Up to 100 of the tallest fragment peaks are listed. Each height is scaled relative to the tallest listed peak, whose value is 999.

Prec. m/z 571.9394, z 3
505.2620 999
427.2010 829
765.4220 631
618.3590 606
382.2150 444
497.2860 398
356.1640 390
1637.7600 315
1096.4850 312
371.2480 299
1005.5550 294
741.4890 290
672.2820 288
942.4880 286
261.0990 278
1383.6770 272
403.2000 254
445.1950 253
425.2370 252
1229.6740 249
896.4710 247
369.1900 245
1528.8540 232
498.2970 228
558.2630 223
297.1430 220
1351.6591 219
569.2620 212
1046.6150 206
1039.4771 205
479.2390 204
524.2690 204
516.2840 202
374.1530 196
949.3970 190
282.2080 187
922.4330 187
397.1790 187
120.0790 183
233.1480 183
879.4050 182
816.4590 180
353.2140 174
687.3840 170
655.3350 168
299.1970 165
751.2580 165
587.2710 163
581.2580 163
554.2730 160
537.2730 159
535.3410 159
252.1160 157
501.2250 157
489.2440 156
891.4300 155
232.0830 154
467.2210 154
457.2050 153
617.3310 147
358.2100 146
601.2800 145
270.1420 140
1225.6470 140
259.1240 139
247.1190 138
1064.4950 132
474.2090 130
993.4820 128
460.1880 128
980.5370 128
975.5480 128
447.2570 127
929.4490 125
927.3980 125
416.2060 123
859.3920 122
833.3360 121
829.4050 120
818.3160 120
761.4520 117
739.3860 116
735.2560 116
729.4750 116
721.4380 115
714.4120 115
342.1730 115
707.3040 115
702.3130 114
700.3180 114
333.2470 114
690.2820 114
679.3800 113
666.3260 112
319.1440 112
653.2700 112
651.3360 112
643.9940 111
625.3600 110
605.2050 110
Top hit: EMLAAACQMFLGKTEA
How sure: confident, 99%
Modifications: none
Formula: C73H120N18O23S3
Calculated mass: 1712.7936 Da
Precursor mass error: +1.6 ppm
Intensity explained: 31%
Bonds covered: 8 of 15
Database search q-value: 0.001
Protein: Flotillin-1 (FLOT1, O75955)
Protein's organism: Homo sapiens
Observed mass: 1712.796 Da
Stretches of unproven order: E1-M2, L3-A4, G12-A16
Peak identities: 120.0790: imm. F, 261.0990: b2, 356.1640: b3-H2O, 374.1530: int(AACQ), 427.2010: b4-H2O, 445.1950: b4, 505.2620: y5, 569.2620: b6-H2O, 587.2710: b6, 618.3590: y6, 672.2820: b7-H2O, 690.2820: b7, 739.3860: b14-H2O++, 765.4220: y7, 879.4050: y8-NH3, 896.4710: y8, 949.3970: b9, 1096.4850: b10

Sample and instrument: The biological source of the sample is Homo sapiens. Sample conditions: run type: fraction series; strain: IHW09013; material: HLA-homozygous B lymphoblastoid cells; medium: RPMI with 15% fetal bovine serum and sodium pyruvate; extract: HLA-DQ-bound peptides (SPVL3 antibody affinity eluate); fraction: RP-HPLC fraction 26. Enzyme: none (no digestion step). Instrument of acquisition: TripleTOF 5600.